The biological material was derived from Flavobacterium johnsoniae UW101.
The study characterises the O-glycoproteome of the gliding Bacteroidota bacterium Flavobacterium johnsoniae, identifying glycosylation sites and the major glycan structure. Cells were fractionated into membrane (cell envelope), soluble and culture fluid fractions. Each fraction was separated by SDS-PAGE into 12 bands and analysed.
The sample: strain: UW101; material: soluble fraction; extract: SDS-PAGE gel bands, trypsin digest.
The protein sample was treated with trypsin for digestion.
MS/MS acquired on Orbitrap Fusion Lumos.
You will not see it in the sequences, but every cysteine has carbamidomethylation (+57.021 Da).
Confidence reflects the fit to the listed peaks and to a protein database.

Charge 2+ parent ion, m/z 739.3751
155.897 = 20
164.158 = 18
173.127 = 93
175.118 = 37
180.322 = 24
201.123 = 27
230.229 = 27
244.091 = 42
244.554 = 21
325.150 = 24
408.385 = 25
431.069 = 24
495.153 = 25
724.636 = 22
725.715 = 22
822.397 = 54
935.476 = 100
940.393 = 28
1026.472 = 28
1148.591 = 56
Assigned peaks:
mz,ion
173.127,a2
175.118,y1
201.123,b2
244.091,int EN
822.397,y6
935.476,y7
1148.591,y9
Proposed sequence: SLENVLEELFER (high)
Mods: none
Chemical formula: C65H104N16O23
Theoretical neutral mass: 1476.7460 Da
Error: -7.0 ppm
Explained intensity: 57%
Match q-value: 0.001
Protein match: Knr4/Smi1-like domain-containing protein (Fjoh_0626, A5FMA4)